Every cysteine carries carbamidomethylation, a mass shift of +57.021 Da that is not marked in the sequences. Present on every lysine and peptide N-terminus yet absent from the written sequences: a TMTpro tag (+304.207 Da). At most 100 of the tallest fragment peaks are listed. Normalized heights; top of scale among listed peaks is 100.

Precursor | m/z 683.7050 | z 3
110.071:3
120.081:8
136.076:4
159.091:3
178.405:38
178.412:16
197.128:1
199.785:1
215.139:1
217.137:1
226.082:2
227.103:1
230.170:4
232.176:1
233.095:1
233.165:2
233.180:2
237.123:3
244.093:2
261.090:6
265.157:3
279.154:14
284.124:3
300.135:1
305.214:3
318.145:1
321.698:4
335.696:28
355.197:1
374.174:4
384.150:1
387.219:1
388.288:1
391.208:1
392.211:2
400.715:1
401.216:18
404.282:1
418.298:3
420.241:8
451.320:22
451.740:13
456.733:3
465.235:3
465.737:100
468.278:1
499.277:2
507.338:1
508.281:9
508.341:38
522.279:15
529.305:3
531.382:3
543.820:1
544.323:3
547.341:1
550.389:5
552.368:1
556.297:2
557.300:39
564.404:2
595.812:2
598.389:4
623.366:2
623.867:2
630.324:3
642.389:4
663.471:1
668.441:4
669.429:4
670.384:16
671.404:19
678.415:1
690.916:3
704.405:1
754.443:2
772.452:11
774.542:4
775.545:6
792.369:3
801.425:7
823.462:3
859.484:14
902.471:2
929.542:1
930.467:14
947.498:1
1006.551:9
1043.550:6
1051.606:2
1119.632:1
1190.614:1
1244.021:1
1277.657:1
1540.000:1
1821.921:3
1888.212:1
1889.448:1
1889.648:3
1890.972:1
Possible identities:
- DHIMEIFSTYGK - near certain
Error: +1.6 ppm; Share of listed intensity explained: 68%; Cleavages seen: 11 of 11; Protein match: RNA-binding protein with serine-rich domain 1 (RNPS1, Q15287); Measured neutral mass: 2048.093 Da; Order not fixed by the main ion series: none
Peaks accounted for:
- 110.07: imm. H
- 120.08: imm. F
- 136.08: imm. Y
- 233.10: int(ME-CO)
- 261.09: int(ME)
- 279.15: b2++
- 305.21: whole tag
- 335.70: b3++
- 374.17: int(IME)
- 392.21: b4-H2O++
- 401.22: b4++
- 420.24: b1
- 451.32: y1
- 456.73: b5-H2O++
- 465.74: b5++
- 508.34: y2
- 522.28: b6++
- 529.31: a2
- 557.30: b2
- 595.81: b7++
- 630.32: b8-H2O++
- 642.39: a3
- 670.38: b3
- 671.40: y3
- 754.44: y4-H2O
- 772.45: y4
- 801.43: b4
- 859.48: y5
- 902.47: a5
- 930.47: b5
- 1006.55: y6
- 1043.55: b6
- 1119.63: y7
- 1190.61: b7
- 1277.66: b8

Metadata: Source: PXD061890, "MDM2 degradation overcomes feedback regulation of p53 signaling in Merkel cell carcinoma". The sample originates from Homo sapiens. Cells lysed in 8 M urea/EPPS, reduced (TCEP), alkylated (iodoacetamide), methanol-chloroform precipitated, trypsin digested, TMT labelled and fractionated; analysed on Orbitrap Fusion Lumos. Protein cleavage by trypsin. Spectra were recorded on Orbitrap Fusion Lumos using HCD fragmentation.